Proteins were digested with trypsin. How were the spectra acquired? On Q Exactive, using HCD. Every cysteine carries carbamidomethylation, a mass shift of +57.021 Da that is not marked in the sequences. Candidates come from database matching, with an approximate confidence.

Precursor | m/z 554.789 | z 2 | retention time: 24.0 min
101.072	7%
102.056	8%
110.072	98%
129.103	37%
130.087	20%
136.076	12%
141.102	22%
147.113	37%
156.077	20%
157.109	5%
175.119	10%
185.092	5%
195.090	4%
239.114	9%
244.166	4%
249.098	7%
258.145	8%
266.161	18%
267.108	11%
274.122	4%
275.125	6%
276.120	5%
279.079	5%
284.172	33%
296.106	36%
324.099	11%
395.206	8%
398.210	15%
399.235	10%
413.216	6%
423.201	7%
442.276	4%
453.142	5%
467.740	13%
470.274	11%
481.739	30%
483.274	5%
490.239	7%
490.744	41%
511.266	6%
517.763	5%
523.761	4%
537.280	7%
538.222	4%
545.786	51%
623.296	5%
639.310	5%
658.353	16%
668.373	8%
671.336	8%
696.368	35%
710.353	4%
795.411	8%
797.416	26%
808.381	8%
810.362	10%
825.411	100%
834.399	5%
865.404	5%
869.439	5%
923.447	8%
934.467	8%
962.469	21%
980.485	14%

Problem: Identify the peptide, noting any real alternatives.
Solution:
#1 RLEAPEEHK [near certain, 99%]

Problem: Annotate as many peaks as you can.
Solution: b7 (825.411); imm(H) (110.072); precursor-H2O 2+ (545.786); y1 (147.113); y1-H2O (129.103); b6 (696.368); y2 (284.172); b8 2+ (481.739); a7 (797.416); b8 (962.469); y1-NH3 (130.087); y2-H2O (266.161); y8-H2O 2+ (467.740); b4 (470.274); internal EH (267.108); b3 (399.235); internal EH-CO (239.114); y3-H2O (395.206); imm(E) (102.056); a6 (668.373); b7-NH3 (808.381); y8-H2O (934.467); internal EH-H2O (249.098); y3 (413.216); y5 (639.310); y6 (710.353); a4 (442.276)